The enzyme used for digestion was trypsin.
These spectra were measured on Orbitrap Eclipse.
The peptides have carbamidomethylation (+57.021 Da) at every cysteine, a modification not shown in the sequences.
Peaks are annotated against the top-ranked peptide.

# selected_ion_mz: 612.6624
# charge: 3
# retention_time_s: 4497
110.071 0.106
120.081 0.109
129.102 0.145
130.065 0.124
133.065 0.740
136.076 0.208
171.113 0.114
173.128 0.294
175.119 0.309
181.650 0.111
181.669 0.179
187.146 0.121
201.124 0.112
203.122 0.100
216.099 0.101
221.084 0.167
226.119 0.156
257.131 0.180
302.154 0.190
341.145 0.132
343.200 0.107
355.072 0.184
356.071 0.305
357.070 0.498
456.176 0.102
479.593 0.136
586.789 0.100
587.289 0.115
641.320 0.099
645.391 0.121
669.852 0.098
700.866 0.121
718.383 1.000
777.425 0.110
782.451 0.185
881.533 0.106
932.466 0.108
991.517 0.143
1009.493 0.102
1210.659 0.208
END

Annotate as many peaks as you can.
645.391 = y_6, 782.451 = y_7, 881.533 = y_8, 1210.659 = y_11, 669.852 = y_12^2+, 718.383 = y_13^2+, 171.113 = b_2, 302.154 = b_3, 129.102 = y_1-H2O, 587.289 = b_11-H2O^2+, 341.145 = int PQD, 343.200 = int QLT, 456.176 = int PQDD, 110.071 = imm. H

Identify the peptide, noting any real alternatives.
IGMVPQDDVVHGQLTVK (very strong, 99%)

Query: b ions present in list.
b2 and b3.

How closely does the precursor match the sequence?
By calculation the m/z is 612.6610, which means an error of +2.3 ppm.

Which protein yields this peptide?
ABC transporter ATP-binding/permease protein Rv1747 (Rv1747, O65934), residues 394 to 410.